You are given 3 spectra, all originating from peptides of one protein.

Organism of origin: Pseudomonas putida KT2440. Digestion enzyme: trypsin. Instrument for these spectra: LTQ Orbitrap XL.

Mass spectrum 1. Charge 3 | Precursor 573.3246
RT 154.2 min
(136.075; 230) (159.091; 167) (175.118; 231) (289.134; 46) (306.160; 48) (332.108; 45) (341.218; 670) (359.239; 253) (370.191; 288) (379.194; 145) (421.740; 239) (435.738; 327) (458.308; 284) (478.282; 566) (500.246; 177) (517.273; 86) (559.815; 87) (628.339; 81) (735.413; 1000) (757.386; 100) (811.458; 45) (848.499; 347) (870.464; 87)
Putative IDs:
1) DRLDKELLYNVALR, probability 99%
Fragment matches: immonium Y at 136.075, y1 at 175.118, b5-NH3++ at 306.160, y3 at 359.239, b6-H2O++ at 370.191, b6++ at 379.194, b7++ at 435.738, y4 at 458.308, b4 at 500.246, b5 at 628.339, y6 at 735.413, b6 at 757.386, y7 at 848.499, b7 at 870.464

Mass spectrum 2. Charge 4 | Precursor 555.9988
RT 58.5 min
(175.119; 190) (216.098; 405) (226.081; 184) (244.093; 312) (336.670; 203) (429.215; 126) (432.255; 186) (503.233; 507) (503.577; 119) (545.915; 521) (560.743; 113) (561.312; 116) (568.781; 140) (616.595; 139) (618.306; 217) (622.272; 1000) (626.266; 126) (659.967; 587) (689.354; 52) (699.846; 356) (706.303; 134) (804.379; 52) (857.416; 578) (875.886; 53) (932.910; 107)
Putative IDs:
1) NELNDERVMDSNDQEKER, probability 99%
Fragment matches: y1 at 175.119, a2 at 216.098, b2-H2O at 226.081, b2 at 244.093, y5-NH3++ at 336.670, y3 at 432.255, y8++ at 503.233, y13+++ at 545.915, y9++ at 560.743, y15+++ at 622.272, y10++ at 626.266, y16+++ at 659.967, y5 at 689.354, y6 at 804.379, y14++ at 875.886, y15++ at 932.910

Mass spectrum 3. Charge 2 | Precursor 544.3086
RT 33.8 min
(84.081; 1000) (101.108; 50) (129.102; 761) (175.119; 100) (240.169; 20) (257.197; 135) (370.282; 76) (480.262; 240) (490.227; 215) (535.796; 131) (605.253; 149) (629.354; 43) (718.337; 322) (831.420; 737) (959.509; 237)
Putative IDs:
1) KKILDEGER, probability 99%
Fragment matches: immonium K-NH3 at 84.081, a1 at 101.108, y1 at 175.119, b2-NH3 at 240.169, b2 at 257.197, b3 at 370.282, y8++ at 480.262, y4 at 490.227, prec-NH3++ at 535.796, y5 at 605.253, y6 at 718.337, y7 at 831.420, y8 at 959.509

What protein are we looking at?
Large ribosomal subunit assembly factor BipA (typA, Q88CY5).

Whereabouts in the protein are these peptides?
NELNDERVMDSNDQEKER (35-52), DRLDKELLYNVALR (333-346), KKILDEGER (589-597).

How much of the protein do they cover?
41 of 606 residues, which is 7%.